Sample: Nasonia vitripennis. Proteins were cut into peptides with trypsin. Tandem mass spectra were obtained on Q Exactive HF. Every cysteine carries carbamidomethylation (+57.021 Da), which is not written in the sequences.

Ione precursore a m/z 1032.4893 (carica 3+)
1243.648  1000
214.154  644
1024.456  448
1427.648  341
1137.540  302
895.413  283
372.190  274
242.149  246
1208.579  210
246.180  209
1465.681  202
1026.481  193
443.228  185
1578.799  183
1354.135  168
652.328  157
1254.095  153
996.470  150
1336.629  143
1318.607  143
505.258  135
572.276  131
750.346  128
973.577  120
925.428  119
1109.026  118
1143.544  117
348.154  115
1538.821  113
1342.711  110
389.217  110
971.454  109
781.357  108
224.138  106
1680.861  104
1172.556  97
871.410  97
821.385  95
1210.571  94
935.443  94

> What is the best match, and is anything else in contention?
QIFAEYQNITGHDIEQAIENEFSGDVK, near certain

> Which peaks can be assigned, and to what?
y2	246.180
y5	505.258
y6	652.328
y8	895.413
y9	1024.456
y10	1137.540
y12	1336.629
y13	1465.681
y21++	1172.556
y22++	1254.095
y23++	1318.607
y24++	1354.135
y25++	1427.648
b2	242.149
b3	389.217
b10	1208.579
b2-H2O	224.138
b3-NH3	372.190
b4-NH3	443.228
b5-NH3	572.276
b13-H2O++	750.346
b15-H2O++	871.410
b16-H2O++	935.443
b17-NH3++	971.454
a2	214.154
precursor-H2O+++	1026.481
int FAE	348.154

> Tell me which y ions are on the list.
y2, y5, y6, y8, y9, y10, y12, y13, y21, y22, y23, y24 and y25.

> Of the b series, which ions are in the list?
b2, b3 and b10.